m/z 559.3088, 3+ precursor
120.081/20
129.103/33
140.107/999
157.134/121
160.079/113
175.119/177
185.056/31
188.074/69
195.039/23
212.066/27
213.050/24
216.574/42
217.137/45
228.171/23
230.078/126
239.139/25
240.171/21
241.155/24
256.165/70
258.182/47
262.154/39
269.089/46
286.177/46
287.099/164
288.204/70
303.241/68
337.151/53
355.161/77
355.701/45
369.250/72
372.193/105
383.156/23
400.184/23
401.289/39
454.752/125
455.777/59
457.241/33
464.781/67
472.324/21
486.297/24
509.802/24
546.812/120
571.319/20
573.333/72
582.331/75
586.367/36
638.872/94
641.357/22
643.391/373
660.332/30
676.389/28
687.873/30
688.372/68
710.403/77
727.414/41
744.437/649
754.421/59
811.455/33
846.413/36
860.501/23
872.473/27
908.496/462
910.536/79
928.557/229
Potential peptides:
#1 DNGLLAK[+56.0262]PTHGDIIR: probable
Modified residues: propionylation on K7; Elemental formula: C73H122N22O23; Organism: Homo sapiens; Precursor neutral mass: 1674.905 Da; Order not shown by the fragments: D1-N2, P8-T9, G11-D12
Marked peaks:
175.119	y1+
212.066	b2-H2O+
213.050	b2-NH3+
230.078	b2+
269.089	b3-H2O+
287.099	b3+
288.204	y2+
355.701	y6++
369.250	LAK[+56.0262] internal
383.156	b4-NH3+
400.184	b4+
401.289	y3+
454.752	y8++
546.812	y9++
573.333	y5+
582.331	y10++
638.872	y11++
908.496	y8+

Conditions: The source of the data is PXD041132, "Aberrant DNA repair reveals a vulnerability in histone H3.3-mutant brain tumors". Derived from Homo sapiens. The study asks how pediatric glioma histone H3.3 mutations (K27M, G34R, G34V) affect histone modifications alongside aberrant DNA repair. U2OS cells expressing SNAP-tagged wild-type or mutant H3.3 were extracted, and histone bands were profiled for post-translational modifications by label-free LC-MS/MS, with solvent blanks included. The sample: strain: U2OS; material: cells (histone gel bands from total extract). The enzyme used for digestion was trypsin. Peptides were fragmented with HCD and the spectra were recorded on Q Exactive HF.